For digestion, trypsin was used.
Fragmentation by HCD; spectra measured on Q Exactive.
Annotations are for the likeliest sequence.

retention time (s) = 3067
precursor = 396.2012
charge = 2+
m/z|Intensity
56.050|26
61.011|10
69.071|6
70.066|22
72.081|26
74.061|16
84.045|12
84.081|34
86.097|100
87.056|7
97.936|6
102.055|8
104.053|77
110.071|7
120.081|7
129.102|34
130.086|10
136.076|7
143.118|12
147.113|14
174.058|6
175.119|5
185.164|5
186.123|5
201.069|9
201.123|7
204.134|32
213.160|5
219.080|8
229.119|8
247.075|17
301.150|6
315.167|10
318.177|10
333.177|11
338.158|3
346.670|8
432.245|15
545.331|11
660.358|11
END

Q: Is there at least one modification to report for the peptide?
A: No modifications to list.

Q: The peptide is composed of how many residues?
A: Residues: 7.

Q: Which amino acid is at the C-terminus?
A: K, that is, lysine.

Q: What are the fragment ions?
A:
- y1 +K, 147.11
- y2 +G, 204.13
- y3 +E, 333.18
- y4 +V, 432.25
- y5 +I, 545.33
- y6 +D, 660.36
- b2 +MD, 247.08
- y1-H2O, 129.10
- y1-NH3, 130.09
- y2-H2O, 186.12
- y3-H2O, 315.17
- a2, 219.08
- internal IV-CO, 185.16
- internal DI-CO, 201.12
- internal IV, 213.16
- internal DI, 229.12
- imm. V, 72.08
- imm. E-H2O, 84.05
- imm. K-NH3, 84.08
- imm. L/I, 86.10
- imm. E, 102.06
- imm. M, 104.05

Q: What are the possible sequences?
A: {"MDIVEGK": "confident"}